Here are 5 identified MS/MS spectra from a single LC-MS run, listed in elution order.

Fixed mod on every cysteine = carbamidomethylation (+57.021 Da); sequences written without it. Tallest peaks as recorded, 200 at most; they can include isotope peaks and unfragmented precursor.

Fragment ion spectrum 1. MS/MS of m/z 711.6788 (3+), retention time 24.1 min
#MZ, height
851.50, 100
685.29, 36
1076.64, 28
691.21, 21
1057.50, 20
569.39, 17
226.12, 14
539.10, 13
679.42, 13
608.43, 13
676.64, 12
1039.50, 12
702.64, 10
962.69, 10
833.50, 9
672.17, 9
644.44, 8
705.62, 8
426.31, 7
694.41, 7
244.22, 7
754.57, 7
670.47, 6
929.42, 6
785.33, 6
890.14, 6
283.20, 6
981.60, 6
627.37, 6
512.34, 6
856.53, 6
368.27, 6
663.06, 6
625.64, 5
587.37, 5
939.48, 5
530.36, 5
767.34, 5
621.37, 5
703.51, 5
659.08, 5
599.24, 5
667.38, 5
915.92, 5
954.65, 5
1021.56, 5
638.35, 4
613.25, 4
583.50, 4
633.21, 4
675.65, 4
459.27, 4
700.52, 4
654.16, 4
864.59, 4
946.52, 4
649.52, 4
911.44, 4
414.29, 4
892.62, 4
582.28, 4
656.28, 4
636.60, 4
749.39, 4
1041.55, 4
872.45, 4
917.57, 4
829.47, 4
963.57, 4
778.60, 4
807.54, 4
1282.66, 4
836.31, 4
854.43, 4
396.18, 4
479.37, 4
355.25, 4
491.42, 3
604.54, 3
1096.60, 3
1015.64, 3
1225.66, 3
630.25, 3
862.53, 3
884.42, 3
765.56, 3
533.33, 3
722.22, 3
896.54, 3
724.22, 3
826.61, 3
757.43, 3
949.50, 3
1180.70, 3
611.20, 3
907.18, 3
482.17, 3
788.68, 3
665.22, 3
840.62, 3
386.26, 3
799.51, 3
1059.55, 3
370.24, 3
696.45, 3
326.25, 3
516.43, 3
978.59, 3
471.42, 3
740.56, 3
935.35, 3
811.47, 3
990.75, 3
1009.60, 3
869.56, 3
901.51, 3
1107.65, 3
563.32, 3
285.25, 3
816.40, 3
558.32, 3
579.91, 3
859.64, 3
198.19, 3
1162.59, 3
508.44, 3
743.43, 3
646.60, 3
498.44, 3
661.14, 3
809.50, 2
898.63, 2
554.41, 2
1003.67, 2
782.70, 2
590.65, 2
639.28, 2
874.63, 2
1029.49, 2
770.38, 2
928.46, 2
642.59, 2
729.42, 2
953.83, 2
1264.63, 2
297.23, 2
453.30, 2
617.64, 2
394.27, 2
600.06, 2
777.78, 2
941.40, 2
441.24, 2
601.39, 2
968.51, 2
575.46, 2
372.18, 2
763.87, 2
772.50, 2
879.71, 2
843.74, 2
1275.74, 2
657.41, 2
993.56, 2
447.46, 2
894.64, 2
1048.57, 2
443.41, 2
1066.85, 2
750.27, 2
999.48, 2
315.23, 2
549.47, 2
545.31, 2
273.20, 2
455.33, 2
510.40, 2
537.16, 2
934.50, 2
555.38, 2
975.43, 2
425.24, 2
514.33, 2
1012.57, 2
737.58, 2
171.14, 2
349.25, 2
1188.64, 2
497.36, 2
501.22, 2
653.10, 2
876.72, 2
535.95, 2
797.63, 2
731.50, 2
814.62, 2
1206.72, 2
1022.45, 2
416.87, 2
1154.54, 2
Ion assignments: 244.22 y2+, 569.39 y5+, 851.50 y8+, 1076.64 y10+, 539.10 y10++, 414.29 b5+, 872.45 b10+, 929.42 b11+, 1057.50 b12+, 1154.54 b13+, 1282.66 b14+, 226.12 y2-H2O+, 679.42 y6-H2O+, 833.50 y8-H2O+, 1039.50 b12-H2O+
First choice: EAGGVGQGESGQPQPGQPVEPK - very strong
Modifications: none; Precursor mass error: +0.5 ppm

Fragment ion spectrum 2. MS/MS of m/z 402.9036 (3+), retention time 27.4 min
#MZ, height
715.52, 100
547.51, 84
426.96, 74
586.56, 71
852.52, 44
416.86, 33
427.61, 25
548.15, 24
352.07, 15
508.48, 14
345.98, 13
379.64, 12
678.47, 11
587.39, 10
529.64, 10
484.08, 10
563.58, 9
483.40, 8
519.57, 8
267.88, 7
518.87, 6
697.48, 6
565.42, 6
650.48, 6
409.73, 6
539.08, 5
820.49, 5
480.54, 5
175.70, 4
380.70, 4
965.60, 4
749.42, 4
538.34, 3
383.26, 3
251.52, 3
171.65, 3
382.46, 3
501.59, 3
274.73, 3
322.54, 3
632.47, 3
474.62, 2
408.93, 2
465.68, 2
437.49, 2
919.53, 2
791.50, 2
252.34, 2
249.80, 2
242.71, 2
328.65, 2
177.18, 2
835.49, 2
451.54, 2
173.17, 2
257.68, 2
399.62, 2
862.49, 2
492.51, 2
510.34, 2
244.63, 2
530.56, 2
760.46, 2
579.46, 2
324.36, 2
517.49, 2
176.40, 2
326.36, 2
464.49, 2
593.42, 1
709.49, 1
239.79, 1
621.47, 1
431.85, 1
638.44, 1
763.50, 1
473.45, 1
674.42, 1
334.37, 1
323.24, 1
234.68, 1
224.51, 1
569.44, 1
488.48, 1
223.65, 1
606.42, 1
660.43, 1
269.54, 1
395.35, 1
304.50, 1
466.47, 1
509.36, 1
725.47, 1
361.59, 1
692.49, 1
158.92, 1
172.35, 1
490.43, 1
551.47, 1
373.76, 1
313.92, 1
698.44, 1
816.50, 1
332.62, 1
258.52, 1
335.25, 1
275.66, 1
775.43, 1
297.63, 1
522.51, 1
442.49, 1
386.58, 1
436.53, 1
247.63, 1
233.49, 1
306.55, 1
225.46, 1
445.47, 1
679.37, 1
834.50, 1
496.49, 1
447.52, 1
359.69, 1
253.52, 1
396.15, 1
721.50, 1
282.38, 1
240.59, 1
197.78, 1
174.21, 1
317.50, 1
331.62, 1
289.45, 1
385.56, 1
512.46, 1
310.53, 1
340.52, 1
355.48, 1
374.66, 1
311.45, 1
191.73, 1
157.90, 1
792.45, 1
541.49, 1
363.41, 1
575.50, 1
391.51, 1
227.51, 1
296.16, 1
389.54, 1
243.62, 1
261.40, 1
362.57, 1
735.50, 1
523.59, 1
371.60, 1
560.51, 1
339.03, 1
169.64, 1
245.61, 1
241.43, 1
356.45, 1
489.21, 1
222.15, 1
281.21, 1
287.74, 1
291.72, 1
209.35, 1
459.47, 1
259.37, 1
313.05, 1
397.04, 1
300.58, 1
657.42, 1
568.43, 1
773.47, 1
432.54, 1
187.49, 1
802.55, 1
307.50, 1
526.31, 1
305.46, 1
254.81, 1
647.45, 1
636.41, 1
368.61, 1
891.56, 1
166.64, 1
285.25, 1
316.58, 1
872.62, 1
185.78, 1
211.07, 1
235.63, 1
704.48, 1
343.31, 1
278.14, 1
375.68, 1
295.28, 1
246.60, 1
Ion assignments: 529.64 y5+, 586.56 y6+, 715.52 y7+, 852.52 y8+, 426.96 y8++, 965.60 y9+, 483.40 y9++, 518.87 y10++, 547.51 y11++, 678.47 b7+, 791.50 b8+, 530.56 y5+ M+1, 587.39 y6+ M+1, 679.37 b7+ M+1, 792.45 b8+ M+1
First choice: LGALHEGIAAVR - very strong
Modifications: none; Precursor mass error: +0.8 ppm

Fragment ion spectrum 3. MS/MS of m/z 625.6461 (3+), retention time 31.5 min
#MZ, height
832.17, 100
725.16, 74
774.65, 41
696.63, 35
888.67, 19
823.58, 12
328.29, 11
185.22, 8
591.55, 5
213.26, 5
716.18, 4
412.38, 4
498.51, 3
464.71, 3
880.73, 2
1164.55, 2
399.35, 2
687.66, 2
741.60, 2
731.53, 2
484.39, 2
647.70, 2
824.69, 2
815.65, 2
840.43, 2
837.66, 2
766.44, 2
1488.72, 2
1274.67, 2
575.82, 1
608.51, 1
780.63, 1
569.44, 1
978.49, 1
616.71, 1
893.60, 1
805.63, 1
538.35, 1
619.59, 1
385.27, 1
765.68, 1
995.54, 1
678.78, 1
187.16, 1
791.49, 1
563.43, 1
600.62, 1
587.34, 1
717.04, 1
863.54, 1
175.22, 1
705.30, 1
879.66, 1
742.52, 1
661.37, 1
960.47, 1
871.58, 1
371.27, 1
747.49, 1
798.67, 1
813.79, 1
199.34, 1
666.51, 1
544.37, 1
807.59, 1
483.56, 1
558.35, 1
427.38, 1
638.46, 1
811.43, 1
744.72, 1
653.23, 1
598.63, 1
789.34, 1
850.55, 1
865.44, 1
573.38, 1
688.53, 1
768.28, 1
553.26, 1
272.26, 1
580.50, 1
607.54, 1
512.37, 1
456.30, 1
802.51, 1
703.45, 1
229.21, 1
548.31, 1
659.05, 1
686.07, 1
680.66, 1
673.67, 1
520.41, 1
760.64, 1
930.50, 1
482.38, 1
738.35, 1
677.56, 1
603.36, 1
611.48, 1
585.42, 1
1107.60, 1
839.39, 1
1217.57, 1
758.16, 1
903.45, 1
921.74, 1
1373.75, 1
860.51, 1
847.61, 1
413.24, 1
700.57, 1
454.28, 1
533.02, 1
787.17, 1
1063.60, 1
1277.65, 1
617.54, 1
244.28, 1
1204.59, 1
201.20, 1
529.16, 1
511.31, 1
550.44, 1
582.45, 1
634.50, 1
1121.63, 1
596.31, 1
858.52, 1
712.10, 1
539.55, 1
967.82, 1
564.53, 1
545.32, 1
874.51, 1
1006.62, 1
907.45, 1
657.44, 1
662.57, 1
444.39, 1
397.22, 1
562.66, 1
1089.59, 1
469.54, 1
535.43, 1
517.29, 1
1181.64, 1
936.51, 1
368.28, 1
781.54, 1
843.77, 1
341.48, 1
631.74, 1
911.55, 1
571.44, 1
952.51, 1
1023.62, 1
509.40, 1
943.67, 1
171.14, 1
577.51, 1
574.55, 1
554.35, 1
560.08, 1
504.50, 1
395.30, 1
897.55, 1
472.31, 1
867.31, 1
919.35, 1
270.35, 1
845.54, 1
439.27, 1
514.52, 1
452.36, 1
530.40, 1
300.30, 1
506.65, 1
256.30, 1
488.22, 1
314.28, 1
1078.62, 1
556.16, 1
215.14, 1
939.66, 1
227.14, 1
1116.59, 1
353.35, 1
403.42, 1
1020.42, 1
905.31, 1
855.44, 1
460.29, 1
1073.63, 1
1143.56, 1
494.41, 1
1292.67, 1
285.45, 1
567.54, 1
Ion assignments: 823.58 y6+, 412.38 y6++, 498.51 y8++, 696.63 y12++, 464.71 y12+++, 725.16 y13++, 774.65 y14++, 832.17 y15++, 888.67 y16++, 213.26 b2+, 328.29 b3+, 880.73 b9+, 1164.55 y10-NH3+, 687.66 y12-H2O++, 185.22 a2+, 399.35 a4+, 824.69 y6+ M+1
First choice: VLDVGPLGEGDERFSER - very strong
Modifications: none; Precursor mass error: -0.3 ppm

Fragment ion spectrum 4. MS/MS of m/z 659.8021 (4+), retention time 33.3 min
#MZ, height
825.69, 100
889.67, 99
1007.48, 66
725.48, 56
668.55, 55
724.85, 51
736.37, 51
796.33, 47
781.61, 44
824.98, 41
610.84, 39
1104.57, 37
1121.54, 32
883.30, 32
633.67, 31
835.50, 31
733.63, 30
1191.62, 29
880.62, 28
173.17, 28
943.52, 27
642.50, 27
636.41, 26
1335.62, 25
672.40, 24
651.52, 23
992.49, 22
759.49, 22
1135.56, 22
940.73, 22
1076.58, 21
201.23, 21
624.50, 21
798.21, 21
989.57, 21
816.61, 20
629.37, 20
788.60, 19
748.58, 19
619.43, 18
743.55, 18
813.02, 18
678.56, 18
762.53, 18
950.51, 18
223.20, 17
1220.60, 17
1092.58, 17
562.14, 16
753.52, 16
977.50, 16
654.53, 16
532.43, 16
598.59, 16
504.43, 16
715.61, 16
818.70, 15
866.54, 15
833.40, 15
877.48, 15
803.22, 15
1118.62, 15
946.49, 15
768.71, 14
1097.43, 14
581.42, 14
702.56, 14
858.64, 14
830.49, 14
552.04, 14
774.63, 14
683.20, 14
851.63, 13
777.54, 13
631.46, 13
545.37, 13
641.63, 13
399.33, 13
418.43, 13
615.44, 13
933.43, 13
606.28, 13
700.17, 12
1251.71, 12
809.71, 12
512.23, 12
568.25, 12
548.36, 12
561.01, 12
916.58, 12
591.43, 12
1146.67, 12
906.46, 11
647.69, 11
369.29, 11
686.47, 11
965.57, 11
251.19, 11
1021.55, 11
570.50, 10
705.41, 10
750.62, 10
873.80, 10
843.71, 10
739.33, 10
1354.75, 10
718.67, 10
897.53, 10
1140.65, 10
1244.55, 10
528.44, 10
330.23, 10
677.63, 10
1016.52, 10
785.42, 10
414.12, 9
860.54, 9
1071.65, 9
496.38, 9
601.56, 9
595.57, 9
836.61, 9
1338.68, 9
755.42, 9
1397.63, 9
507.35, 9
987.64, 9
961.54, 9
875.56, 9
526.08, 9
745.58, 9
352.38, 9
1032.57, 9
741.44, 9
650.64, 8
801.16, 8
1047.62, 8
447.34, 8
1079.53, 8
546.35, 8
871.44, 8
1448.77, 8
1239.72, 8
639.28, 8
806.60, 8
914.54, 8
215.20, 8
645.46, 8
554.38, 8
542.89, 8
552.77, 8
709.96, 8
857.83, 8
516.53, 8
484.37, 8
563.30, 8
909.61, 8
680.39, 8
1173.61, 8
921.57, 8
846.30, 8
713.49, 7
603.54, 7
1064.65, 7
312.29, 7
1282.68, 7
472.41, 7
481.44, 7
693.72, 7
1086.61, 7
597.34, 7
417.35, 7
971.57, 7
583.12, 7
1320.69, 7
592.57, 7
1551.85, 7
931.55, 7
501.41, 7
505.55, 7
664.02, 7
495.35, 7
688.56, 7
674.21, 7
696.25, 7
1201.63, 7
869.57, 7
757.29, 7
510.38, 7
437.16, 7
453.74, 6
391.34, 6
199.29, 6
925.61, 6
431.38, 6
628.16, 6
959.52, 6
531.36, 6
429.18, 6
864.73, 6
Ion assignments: 312.29 y2+, 369.29 y3+, 532.43 y4+, 736.37 y6+, 835.50 y7+, 950.51 y8+, 1007.48 y9+, 1135.56 y10+, 1282.68 y11+, 1397.63 y12+, 796.33 y21+++, 251.19 b2+, 1140.65 b10+, 1239.72 b11+, 1354.75 b12+, 223.20 a2+, 836.61 y7+ M+1
First choice: YSGTAERLDFVDFQGDVGM(ox)YGHR - very strong
Modifications: oxidation on M19; Precursor mass error: +1.2 ppm

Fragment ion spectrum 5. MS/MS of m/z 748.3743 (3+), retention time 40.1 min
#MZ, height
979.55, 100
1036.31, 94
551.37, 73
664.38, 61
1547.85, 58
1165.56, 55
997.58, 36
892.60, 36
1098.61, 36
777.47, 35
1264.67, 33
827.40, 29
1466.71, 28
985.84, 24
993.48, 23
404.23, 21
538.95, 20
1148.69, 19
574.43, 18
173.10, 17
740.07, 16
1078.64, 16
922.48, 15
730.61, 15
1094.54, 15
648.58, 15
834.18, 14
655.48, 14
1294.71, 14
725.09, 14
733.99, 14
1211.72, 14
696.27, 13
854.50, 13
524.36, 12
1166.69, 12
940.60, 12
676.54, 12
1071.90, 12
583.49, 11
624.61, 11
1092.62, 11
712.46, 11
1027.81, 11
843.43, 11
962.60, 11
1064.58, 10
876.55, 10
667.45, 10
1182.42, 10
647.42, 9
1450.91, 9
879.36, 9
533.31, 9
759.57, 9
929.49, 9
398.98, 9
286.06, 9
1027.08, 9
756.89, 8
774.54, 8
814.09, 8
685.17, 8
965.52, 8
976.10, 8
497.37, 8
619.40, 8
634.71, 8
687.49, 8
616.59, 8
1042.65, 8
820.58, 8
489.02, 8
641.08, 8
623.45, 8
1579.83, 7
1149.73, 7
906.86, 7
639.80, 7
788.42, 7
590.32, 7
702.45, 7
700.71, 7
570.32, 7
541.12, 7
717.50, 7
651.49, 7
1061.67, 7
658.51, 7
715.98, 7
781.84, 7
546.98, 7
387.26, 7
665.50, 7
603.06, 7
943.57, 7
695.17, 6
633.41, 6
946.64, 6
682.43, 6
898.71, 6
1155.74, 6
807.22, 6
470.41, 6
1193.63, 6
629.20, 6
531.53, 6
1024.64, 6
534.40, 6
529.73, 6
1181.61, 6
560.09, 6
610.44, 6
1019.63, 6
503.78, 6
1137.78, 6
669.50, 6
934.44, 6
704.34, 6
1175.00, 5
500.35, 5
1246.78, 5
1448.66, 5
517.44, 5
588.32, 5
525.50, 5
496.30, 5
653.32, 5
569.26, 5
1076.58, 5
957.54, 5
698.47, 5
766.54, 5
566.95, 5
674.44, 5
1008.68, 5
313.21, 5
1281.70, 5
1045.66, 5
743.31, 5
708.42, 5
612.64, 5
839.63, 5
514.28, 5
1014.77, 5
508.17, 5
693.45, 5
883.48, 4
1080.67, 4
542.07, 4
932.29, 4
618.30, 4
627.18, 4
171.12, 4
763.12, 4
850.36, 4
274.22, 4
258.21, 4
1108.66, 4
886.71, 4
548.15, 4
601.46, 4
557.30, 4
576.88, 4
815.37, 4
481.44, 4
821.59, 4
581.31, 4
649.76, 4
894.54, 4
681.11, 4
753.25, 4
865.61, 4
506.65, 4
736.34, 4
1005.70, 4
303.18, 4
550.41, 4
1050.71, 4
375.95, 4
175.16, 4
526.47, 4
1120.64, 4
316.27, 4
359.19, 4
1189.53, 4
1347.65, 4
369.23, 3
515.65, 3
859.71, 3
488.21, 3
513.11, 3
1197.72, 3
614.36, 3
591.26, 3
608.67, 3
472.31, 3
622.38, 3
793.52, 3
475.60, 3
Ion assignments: 175.16 y1+, 303.18 y2+, 404.23 y3+, 551.37 y4+, 664.38 y5+, 777.47 y6+, 892.60 y7+, 1078.64 y9+, 1450.91 y12+, 1547.85 y13+, 774.54 y13++, 985.84 y17++, 1036.31 y18++, 1071.90 y19++, 173.10 b2+, 274.22 b3+, 696.27 b7+, 793.52 b8+, 1094.54 b10+, 1165.56 b11+, 583.49 b11++, 676.54 b13++, 1466.71 b14+, 733.99 b14++, 1579.83 b15+, 533.31 y4-H2O+, 647.42 y5-NH3+, 759.57 y6-H2O+, 313.21 b4-H2O+, 538.95 b10-H2O++, 574.43 b11-H2O++, 667.45 b13-H2O++, 725.09 b14-H2O++, 979.55 y8+ or b9+, 1264.67 y11+ or b12+, 665.50 y5+ M+1, 1166.69 b11+ M+1
First choice: TATGVEHPWDAVSDLLFTQR - very strong
Modifications: none; Precursor mass error: -0.3 ppm

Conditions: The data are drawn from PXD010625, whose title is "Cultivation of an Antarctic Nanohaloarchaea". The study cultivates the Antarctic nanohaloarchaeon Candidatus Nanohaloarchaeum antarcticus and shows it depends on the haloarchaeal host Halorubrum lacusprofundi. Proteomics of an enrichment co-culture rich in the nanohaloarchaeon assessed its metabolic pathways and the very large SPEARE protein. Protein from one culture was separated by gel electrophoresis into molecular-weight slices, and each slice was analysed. Conditions of this sample: run type: fraction series; organism: Candidatus Nanohaloarchaeum antarcticus with Halorubrum lacusprofundi (enrichment co-culture); material: cells (whole cell protein extract); extract: SDS-PAGE gel slice, in-gel trypsin digest; fraction: gel slice 52-95 kDa. Protein digestion was performed with trypsin. Recorded on Orbitrap Fusion Lumos. Fragments were measured at unit resolution, so match them within 0.5 m/z.